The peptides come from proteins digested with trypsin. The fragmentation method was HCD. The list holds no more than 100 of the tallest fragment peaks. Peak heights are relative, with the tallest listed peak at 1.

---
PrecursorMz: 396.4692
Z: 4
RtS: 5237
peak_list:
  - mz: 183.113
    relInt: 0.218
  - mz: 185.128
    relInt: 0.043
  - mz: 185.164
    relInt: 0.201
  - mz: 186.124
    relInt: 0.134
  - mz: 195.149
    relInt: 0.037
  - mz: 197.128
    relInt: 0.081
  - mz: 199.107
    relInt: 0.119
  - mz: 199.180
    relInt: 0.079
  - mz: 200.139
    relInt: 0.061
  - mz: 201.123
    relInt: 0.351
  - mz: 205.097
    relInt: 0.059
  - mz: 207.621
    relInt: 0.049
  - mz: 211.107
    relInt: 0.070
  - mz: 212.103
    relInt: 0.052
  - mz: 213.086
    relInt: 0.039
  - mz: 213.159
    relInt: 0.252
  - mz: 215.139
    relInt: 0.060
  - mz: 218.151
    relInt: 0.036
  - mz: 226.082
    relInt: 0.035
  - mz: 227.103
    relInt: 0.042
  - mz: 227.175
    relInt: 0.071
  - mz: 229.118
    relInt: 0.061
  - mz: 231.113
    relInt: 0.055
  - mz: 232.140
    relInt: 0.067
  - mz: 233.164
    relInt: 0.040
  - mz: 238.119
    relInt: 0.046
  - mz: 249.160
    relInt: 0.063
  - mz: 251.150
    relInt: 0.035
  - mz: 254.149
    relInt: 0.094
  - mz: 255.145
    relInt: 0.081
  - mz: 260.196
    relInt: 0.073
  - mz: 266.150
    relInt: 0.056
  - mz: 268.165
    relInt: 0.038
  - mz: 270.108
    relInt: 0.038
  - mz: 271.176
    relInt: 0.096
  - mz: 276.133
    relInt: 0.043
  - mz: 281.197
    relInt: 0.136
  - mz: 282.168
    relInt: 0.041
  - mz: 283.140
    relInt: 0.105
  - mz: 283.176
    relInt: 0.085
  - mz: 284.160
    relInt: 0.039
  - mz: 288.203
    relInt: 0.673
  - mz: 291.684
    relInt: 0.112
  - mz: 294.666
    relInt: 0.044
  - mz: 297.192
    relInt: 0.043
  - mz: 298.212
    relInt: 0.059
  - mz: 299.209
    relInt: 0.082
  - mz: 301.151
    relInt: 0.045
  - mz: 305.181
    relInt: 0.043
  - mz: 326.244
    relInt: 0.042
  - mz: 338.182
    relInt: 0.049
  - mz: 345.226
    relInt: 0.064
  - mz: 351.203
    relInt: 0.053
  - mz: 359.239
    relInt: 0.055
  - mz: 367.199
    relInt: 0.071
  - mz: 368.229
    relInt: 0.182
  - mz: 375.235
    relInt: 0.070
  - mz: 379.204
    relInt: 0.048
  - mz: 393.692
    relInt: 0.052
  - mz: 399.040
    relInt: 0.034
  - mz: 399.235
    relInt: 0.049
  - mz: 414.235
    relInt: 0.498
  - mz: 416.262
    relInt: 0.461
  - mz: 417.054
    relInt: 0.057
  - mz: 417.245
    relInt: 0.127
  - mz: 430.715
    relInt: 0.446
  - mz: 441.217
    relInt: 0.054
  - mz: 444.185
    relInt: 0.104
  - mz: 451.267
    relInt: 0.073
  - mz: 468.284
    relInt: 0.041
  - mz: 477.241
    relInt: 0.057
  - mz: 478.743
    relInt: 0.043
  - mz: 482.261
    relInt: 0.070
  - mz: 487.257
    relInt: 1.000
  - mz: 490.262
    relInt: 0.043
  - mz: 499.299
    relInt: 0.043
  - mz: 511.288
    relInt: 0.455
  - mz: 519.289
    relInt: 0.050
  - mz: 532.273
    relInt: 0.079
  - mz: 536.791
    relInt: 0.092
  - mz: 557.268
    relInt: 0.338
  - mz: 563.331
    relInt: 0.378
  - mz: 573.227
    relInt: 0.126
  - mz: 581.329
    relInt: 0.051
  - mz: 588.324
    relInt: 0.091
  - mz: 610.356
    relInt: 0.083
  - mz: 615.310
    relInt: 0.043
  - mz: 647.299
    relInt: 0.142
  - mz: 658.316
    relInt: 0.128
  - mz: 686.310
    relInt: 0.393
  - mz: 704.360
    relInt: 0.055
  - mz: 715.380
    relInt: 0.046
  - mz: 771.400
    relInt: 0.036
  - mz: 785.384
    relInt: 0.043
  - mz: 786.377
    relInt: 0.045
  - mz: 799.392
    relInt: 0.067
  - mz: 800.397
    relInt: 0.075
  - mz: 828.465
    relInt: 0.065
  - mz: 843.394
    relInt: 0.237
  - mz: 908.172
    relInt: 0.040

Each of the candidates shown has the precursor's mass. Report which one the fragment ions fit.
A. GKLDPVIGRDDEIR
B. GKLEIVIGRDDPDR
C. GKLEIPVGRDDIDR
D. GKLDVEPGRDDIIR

It is A, GKLDPVIGRDDEIR. How many b and y ions does each candidate match? 14 for A, 3 for B, 3 for C and 5 for D.

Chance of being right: 0.99
Peaks accounted for:
185.16 → int(VI-CO)
186.12 → b2
197.13 → int(PV)
199.11 → b4-NH3 2+
201.12 → int(LD-CO)
207.62 → b4 2+
213.09 → int(DP)
213.16 → int(VI)
229.12 → int(LD)
271.18 → y2-NH3
281.20 → b3-H2O
288.20 → y2
299.21 → b3
351.20 → b10 3+
393.69 → y6-NH3 2+
399.24 → y3-H2O
414.24 → b4
417.25 → y3
430.72 → y7 2+
444.19 → int(GRDD)
478.74 → y8-NH3 2+
487.26 → y8 2+
511.29 → b5
532.27 → y4
536.79 → y9 2+
610.36 → b6
647.30 → y5
785.38 → y6-H2O
786.38 → y6-NH3
843.39 → y7-NH3